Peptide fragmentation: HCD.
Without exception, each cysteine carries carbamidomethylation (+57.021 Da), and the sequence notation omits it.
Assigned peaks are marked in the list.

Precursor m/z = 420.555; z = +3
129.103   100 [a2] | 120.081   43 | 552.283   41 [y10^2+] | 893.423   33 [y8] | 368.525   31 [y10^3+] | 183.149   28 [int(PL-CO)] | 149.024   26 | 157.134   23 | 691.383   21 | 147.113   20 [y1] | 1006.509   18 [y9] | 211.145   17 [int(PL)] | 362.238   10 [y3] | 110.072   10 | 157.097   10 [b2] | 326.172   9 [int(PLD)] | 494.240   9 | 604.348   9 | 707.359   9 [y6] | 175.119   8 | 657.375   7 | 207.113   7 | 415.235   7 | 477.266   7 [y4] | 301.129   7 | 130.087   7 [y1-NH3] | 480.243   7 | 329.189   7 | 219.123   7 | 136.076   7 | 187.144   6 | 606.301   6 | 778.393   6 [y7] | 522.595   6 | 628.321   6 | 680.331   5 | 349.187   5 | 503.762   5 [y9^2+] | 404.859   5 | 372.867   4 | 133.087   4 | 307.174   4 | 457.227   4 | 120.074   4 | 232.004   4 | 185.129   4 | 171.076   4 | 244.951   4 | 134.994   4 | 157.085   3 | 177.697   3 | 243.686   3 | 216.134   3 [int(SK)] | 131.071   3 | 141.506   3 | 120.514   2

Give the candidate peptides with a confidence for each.
GVPLDATEDSKK
Posterior probability: 99%